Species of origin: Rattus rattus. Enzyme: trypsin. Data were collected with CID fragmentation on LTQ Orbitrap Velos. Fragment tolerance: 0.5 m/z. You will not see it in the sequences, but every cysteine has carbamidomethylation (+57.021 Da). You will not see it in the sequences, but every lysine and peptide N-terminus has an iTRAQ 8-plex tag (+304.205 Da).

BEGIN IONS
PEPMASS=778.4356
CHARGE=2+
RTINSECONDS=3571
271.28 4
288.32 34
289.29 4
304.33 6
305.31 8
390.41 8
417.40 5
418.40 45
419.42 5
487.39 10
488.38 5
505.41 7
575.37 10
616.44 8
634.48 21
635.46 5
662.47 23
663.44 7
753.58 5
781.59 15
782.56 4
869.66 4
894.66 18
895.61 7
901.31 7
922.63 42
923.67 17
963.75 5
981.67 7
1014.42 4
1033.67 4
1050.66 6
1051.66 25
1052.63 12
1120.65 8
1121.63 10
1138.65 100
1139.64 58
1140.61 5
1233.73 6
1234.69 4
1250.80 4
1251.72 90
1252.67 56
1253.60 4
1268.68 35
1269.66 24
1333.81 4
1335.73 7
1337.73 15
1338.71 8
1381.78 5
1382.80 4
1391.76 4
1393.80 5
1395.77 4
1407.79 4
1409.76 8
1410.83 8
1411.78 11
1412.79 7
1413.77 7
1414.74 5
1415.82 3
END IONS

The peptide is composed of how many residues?
It contains 11 residues.

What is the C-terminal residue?
That is arginine (R).

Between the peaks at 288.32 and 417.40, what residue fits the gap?
It works out to 129.08, which fits glutamate (E) (residue mass 129.04).

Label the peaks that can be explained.
271.28 [y2-NH3]; 288.32 [y2]; 390.41 [a1]; 417.40 [y3]; 418.40 [b1]; 419.42 [b1+i]; 487.39 [b2-H2O]; 505.41 [b2]; 575.37 [y5]; 616.44 [b3-H2O]; 634.48 [b3]; 635.46 [b3+i]; 662.47 [y6]; 663.44 [y6+i]; 753.58 [a4]; 781.59 [b4]; 782.56 [b4+i]; 894.66 [b5]; 895.61 [b5+i]; 922.63 [y8]; 923.67 [y8+i]; 963.75 [b6-H2O]; 981.67 [b6]; 1033.67 [y9-H2O]; 1050.66 [b7-H2O]; 1051.66 [y9]; 1052.63 [y9+i]; 1120.65 [y10-H2O]; 1121.63 [y10-NH3 or b8-H2O]; 1138.65 [y10]; 1250.80 [b9-H2O]; 1268.68 [b9]; 1269.66 [b9+i]; 1381.78 [b10]; 1382.80 [b10+i]

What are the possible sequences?
1. LSEFLSSAEIR (secure, 99%)

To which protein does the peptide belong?
ATP-binding cassette sub-family C member 8 (Abcc8, Q09429, Rattus norvegicus), residues 610 to 620.